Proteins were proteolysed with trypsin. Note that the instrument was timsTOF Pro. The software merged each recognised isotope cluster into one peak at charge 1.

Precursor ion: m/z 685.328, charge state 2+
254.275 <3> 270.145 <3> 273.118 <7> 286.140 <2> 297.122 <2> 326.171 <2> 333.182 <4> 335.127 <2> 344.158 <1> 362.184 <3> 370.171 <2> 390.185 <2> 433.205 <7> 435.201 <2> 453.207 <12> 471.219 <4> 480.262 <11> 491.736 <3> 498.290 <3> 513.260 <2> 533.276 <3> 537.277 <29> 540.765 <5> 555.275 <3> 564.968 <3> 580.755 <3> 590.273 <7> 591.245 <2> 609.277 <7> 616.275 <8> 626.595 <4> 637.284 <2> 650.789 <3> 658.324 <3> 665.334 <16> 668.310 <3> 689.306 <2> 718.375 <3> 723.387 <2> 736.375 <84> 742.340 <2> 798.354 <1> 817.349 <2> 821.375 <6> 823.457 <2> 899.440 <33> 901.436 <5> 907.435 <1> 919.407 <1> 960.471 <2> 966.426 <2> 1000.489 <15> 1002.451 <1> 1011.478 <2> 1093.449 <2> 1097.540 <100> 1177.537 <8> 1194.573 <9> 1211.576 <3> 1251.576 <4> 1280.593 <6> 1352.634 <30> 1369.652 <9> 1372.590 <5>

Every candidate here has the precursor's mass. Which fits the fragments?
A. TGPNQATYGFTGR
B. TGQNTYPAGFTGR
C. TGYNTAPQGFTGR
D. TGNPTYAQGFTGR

Best fit: D

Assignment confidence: very strong, 99%
Fragment matches:
1097.54,y10
736.38,y7
899.44,y8
537.28,y5
665.33,y6
1000.49,y9
453.21,b5-H2O
480.26,y4
1369.65,precursor
1194.57,y11-NH3
616.28,b6-H2O
1177.54,b12-H2O
433.21,int PTYA
273.12,b3
540.77,y10-NH3²⁺
471.22,b5
1251.58,y12-NH3
333.18,y3
1211.58,y11
491.74,y9-H2O²⁺
718.38,y7-H2O
370.17,b4